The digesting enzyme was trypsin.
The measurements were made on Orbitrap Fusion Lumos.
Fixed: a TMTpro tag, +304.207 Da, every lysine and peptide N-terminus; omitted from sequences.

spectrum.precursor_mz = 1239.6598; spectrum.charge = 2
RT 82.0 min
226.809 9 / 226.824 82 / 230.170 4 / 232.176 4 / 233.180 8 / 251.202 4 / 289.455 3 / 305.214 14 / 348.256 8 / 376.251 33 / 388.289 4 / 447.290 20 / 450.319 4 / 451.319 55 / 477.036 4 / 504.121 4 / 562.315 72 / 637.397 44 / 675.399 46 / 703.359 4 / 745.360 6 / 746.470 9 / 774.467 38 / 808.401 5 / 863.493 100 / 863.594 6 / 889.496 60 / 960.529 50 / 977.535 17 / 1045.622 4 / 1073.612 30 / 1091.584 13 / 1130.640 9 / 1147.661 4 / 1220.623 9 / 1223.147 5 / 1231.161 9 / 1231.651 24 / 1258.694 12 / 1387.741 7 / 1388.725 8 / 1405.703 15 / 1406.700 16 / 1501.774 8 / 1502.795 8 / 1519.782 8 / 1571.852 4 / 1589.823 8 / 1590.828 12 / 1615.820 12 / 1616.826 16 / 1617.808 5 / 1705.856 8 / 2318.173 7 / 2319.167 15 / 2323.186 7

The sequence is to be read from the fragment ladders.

Precursor m/z 1239.6598 at 2+ works out to 2477.305 Da neutral mass.

Starting from water plus a proton (19.018), the y series reads from the C-terminus:
y1 451.319: +432.301 = K(+304.21)
y2 637.397: +186.078 = W
y4 863.493: +226.096 = a gap, perhaps E + P
y5 977.535: +114.042 = N
y6 1091.584: +114.049 = N
y7 1220.623: +129.039 = E
y9 1405.703: +185.080 = a gap, perhaps A + N, or G + Q
y11 1589.823: +184.120 = a gap, perhaps A + L/I
How far from the last y ion to MH+? 888.49 = unidentified residues

With a proton (1.007) as the starting point, the b ladder from the N-terminus reads:
b1 376.251: +375.244 = A with the terminal +304.21
b2 447.290: +71.039 = A
b3 562.315: +115.025 = D
b4 675.399: +113.084 = L/I
b5 774.467: +99.068 = V
b6 889.496: +115.029 = D
b7 960.529: +71.033 = A
b8 1073.612: +113.083 = L/I
b9 1130.640: +57.028 = G
b10 1258.694: +128.054 = Q
b11 1387.741: +129.047 = E
b12 1501.774: +114.033 = N
b13 1615.820: +114.046 = N

Putting the steps together: AADLVDALGQENN[226.096]WK. This is not a full sequence. Mass does not tell L from I, so L stands for either.

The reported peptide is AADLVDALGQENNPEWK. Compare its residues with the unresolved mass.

226.096: PE, 226.095 by calculation
Whole peptide: calculated 2477.305 Da, measured 2477.305.

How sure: 99%
Annotation:
- whole tag, 305.214
- a1+, 348.256
- b1+, 376.251
- b2+, 447.290
- y1+, 451.319
- b3+, 562.315
- y2+, 637.397
- b4+, 675.399
- y9++, 703.359
- a5+, 746.470
- b5+, 774.467
- y4+, 863.493
- b6+, 889.496
- b7+, 960.529
- y5+, 977.535
- a8+, 1045.622
- b8+, 1073.612
- y6+, 1091.584
- b9+, 1130.640
- y7+, 1220.623
- b10+, 1258.694
- b11+, 1387.741
- y9+, 1405.703
- y9+ isotope, 1406.700
- b12+, 1501.774
- y11+, 1589.823
- y11+ isotope, 1590.828
- b13+, 1615.820
- b13+ isotope, 1616.826